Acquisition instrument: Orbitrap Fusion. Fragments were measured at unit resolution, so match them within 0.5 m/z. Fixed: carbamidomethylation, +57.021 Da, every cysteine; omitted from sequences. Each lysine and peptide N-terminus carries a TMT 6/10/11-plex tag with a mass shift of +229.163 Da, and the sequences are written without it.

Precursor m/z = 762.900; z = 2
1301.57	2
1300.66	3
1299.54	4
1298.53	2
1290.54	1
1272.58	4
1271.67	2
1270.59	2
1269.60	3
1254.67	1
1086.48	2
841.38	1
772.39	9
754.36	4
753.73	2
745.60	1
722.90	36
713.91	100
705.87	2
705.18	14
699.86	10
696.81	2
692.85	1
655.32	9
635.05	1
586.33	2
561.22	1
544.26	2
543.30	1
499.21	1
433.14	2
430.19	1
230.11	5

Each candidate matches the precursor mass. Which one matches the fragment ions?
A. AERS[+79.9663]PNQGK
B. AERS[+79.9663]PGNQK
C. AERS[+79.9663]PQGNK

It is A, AERS[+79.9663]PNQGK. b and y ions matched to peaks: 6 for A, 4 for B and 4 for C.

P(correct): 99%
Labelled peaks: 433.14 y2; 586.33 b3; 655.32 b4-H3PO4; 713.91 prec-H3PO4²⁺; 772.39 y5; 841.38 y6-H3PO4